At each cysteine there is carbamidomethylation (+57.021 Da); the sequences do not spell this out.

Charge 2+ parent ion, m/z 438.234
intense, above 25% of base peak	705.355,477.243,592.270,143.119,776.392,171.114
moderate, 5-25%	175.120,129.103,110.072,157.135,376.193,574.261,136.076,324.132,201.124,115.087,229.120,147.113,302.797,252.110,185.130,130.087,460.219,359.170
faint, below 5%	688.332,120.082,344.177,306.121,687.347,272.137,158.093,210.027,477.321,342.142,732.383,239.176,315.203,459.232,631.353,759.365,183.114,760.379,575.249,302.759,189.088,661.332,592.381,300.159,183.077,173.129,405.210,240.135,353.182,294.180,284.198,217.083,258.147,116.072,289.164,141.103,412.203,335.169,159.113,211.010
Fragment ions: 175.120 (y1), 289.164 (y2), 376.193 (y3), 477.243 (y4), 592.270 (y5), 705.355 (y6), 353.182 (y6²⁺), 776.392 (y7), 171.114 (b2), 284.198 (b3), 158.093 (y1-NH3), 272.137 (y2-NH3), 359.170 (y3-NH3), 459.232 (y4-H2O), 460.219 (y4-NH3), 574.261 (y5-H2O), 575.249 (y5-NH3), 687.347 (y6-H2O), 688.332 (y6-NH3), 344.177 (y6-H2O²⁺), 759.365 (y7-NH3), 143.119 (a2), 157.135 (int(AL-CO)), 185.130 (int(AL)), 189.088 (int(TS)), 201.124 (int(LD-CO)), 217.083 (int(DT)), 229.120 (int(LD)), 300.159 (int(ALD))
Hits: {"VALDTSNR": "99%"}
Molecular formula: C35H62N12O14
Monoisotopic mass: 874.4508 Da
Share of listed intensity explained: 79%
Bond coverage: 7 of 7

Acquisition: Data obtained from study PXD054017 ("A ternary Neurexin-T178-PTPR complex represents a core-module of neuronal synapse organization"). Organisms in this study: Mus musculus and Rattus norvegicus. The digestion used trypsin. These are HCD spectra.